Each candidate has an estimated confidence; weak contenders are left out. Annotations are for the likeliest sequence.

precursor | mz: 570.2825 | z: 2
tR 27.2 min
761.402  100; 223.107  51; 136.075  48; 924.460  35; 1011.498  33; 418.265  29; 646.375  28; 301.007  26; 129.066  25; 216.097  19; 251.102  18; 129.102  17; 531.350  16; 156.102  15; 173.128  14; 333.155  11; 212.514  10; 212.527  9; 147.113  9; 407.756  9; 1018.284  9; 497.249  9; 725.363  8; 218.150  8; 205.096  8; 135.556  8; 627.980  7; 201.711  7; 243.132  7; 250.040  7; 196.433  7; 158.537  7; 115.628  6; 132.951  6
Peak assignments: y1 +K = 147.113, y2 +A = 218.150, y3 +K(+72.02) = 418.265, y4 +I = 531.350, y5 +D = 646.375, y6 +D = 761.402, y7 +Y = 924.460, y8 +S = 1011.498, b2 +GA = 129.066, b3 +S = 216.097, y1-H2O = 129.102, y8-H2O 2+ = 497.249, int. SY-CO = 223.107, int. SY = 251.102, imm Y = 136.075
Peptide candidates:
1) GASYDDIK(+72.02)AK - good
Modifications: lactylation on K8 | Theoretical neutral mass: 1138.5506 Da | Matched intensity: 71% | Bonds covered: 8 of 9 | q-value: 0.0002 | Measured neutral mass: 1138.550 Da

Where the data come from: Species of origin: Frankliniella sp. BIOUG14947-G11. Sample conditions: material: whole insect; extract: anti-lactyllysine immunoaffinity enrichment. Digest: trypsin. For these measurements the instrument was Q Exactive HF and fragmentation was done by HCD.